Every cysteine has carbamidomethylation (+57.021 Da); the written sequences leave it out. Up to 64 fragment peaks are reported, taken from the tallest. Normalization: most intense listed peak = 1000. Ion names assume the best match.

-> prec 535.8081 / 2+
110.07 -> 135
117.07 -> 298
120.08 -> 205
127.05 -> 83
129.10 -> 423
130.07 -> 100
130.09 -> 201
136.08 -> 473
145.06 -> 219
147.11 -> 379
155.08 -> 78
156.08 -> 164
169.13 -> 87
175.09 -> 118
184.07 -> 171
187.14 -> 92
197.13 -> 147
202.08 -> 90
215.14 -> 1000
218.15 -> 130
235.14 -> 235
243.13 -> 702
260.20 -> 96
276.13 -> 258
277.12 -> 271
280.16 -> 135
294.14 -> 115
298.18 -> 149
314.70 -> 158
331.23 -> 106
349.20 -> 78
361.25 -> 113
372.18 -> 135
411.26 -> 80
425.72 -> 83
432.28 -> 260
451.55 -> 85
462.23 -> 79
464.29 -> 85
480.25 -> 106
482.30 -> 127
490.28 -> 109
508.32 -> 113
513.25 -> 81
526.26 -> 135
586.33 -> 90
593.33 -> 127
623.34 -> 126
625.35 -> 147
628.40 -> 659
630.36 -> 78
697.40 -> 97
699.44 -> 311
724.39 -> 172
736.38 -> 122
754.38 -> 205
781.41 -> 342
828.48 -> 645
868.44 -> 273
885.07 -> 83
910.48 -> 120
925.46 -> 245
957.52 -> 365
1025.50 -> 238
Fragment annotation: y(1) +K = 147.11, y(2) +A = 218.15, y(3) +I = 331.23, y(4) +T = 432.28, y(6) +PV = 628.40, y(6)^2 = 314.70, y(7) +A = 699.44, y(8) +E = 828.48, y(9) +E = 957.52, b(2) +IE = 243.13, b(3) +E = 372.18, y(1)-H2O = 129.10, y(1)-NH3 = 130.09, a(2) = 215.14, internal PVT-H2O = 280.16, internal PVT = 298.18, internal PVTI = 411.26, internal PVTIA = 482.30
Leading candidate: IEEAPVTIAK
Confidence in the match: 99%
Modified residues: none
Elemental formula: C48H83N11O16
Calculated mass: 1069.6019 Da
Mass error: -0.3 ppm
Bonds covered: 8 of 9
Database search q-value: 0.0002
Protein match: Acetyl-CoA carboxylase (ACC1, Q00955)
Position in protein: 329-338
Organism: Saccharomyces cerevisiae
Peptide ends: one end was not made by the enzyme
Residues whose order the peaks leave open: P5-V6

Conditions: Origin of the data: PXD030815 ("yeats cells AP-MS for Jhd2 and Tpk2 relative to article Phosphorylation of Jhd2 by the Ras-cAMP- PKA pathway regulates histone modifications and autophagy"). The sample material stems from Saccharomyces cerevisiae. Recorded for this sample: material: affinity-purified protein complexes from cell lysate; medium: YPD rich medium; time: grown to OD600 1.0; extract: anti-FLAG or IgG bead affinity purification, on-bead trypsin digest. The proteins underwent trypsin digestion. Measured on Q Exactive HF (HCD).